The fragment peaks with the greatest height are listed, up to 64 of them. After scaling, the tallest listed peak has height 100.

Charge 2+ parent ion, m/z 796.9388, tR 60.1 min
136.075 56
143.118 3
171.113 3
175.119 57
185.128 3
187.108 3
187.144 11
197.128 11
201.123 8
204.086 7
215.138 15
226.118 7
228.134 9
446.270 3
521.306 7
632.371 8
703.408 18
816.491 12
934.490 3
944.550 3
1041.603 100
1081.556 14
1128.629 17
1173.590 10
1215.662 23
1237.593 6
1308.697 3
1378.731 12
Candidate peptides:
- ITYSSPQLASVGLTR	0.99
Modifications: none
Formula: C70H117N19O23
Calculated monoisotopic mass: 1591.8570 Da
Precursor mass error: +3.8 ppm
Cleavages seen: 10 of 14
Fragment ions: 136.075 = imm Y | 143.118 = internal-GL-CO | 171.113 = internal-GL | 175.119 = y1 | 185.128 = internal-LA | 187.108 = internal-SV | 187.144 = a2 | 197.128 = b2-H2O | 215.138 = b2 | 226.118 = internal-PQ | 446.270 = y4 | 521.306 = y10++ | 632.371 = y6 | 703.408 = y7 | 816.491 = y8 | 944.550 = y9 | 1041.603 = y10 | 1128.629 = y11 | 1215.662 = y12 | 1378.731 = y13

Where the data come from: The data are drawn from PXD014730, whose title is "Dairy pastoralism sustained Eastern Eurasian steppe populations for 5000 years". Sample conditions: organism: Homo sapiens (ancient); material: dental calculus; extract: demineralized, SP3 protein extraction. Digest: trypsin. Spectra from Q Exactive.